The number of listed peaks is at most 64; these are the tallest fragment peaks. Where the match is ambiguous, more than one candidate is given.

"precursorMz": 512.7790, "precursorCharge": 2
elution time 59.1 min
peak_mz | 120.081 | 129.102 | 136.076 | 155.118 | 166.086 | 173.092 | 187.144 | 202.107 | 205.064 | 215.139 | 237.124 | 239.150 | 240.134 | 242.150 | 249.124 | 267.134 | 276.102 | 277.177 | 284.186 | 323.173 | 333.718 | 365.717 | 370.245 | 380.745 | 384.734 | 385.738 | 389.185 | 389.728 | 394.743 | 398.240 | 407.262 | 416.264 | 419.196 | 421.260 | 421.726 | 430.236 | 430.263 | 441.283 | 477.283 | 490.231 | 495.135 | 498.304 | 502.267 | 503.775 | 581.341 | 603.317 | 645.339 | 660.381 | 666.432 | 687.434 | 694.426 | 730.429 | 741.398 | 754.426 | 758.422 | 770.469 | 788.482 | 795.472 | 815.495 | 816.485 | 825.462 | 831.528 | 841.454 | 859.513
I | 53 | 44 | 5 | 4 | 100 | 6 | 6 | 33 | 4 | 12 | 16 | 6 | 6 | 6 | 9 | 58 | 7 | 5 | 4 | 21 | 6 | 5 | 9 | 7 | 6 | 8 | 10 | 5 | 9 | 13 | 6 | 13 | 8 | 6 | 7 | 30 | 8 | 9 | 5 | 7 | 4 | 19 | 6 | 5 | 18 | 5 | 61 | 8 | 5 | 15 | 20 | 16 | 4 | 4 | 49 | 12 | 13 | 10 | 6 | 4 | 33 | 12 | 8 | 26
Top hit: KQLAGM(+15.99)ITF
Match confidence: 99%
Chemical formula: C46H77N11O13S
Mass error: +1.1 ppm
Matched intensity: 61%
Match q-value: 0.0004
Source protein: Conserved oligomeric Golgi complex subunit 4 (COG4, Q9H9E3)
Protein's organism: Homo sapiens
Interpreted peaks: 166.086 y1 | 267.134 y2 | 370.245 b3 | 441.283 b4 | 498.304 b5 | 645.339 b6 | 323.173 b6²⁺ | 758.422 b7 | 430.236 b8²⁺ | 249.124 y2-H2O | 239.150 b2-H2O | 240.134 b2-NH3 | 581.341 b6-CH4SO | 694.426 b7-CH4SO | 741.398 b7-NH3 | 795.472 b8-CH4SO | 841.454 b8-H2O | 421.726 b8-NH3²⁺ | 730.429 a7 | 503.775 parent-H2O²⁺ | 187.144 IT-CO internal | 205.064 GM(+15.99) internal | 215.139 IT internal | 242.150 QL internal | 276.102 AGM(+15.99) internal | 389.185 LAGM(+15.99) internal | 419.196 GM(+15.99)IT internal | 120.081 imm F
Probable second peptide in the scan: AKARLFTAF [z=2] - 237.124 y2 | 687.434 b6 | 754.426 y6 | 788.482 b7 | 825.462 y7 | 859.513 b8

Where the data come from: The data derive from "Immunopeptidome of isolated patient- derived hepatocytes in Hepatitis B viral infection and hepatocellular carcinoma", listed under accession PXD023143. The sample comes from Homo sapiens. Conditions of this sample: extract: HLA-I bound peptides (immunoprecipitation). No protease digestion was performed before the peptides were measured. Fragment spectra were generated by HCD and measured on Orbitrap Fusion Lumos.